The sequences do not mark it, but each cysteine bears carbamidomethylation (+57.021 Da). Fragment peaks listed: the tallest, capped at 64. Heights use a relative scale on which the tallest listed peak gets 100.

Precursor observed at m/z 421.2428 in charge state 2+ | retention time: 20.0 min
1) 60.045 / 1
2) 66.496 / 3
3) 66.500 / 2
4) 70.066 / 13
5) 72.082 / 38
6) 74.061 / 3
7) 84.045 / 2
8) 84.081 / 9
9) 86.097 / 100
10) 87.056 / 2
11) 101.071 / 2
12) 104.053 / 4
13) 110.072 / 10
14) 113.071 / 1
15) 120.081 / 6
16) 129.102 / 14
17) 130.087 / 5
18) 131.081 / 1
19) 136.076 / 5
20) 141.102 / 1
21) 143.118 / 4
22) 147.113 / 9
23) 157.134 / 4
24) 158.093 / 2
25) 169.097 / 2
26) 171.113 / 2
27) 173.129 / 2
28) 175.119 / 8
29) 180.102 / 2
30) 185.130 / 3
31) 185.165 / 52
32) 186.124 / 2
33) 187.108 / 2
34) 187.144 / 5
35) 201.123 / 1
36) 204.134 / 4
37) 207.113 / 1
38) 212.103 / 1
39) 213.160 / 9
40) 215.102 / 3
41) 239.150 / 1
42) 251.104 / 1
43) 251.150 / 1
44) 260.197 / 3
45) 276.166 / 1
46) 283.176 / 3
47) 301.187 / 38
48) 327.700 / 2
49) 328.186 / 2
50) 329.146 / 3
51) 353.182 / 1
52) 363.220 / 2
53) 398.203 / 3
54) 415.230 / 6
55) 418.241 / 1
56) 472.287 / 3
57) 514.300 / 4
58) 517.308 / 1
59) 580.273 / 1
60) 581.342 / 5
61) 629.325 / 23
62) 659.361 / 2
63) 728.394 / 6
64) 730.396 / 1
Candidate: LVDVNPGK
Confidence in the match: very strong
Molecular formula: C37H64N10O12
Calculated mass: 840.4705 Da
Precursor mass error: +0.6 ppm
Backbone bonds with an ion: 7 of 7
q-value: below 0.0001
From protein: Hydrolase, CocE/NonD family (MXAN_3810, Q1D5T1)
Observed mass: 840.471 Da
Order taken from the database: none
Annotated peaks:
86.097	imm(L/I)
185.165	a2
301.187	y3
72.082	imm(V)
629.325	y6
129.102	y1-H2O
70.066	imm(P)
84.081	imm(K-NH3)
147.113	y1
213.160	b2
415.230	y4
728.394	y7
130.087	y1-NH3
514.300	y5
204.134	y2
283.176	y3-H2O
398.203	y4-NH3
329.146	internal-DVN
215.102	internal-VD
187.108	y2-NH3
186.124	y2-H2O
87.056	imm(N)
328.186	b3
212.103	internal-NP

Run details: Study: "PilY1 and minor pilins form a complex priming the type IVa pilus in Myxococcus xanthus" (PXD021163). This one is from Myxococcus xanthus DK 1622. The sample: strain: DK1622 derivative. Enzymatic digestion was performed using trypsin. The mass spectrometer was Q Exactive.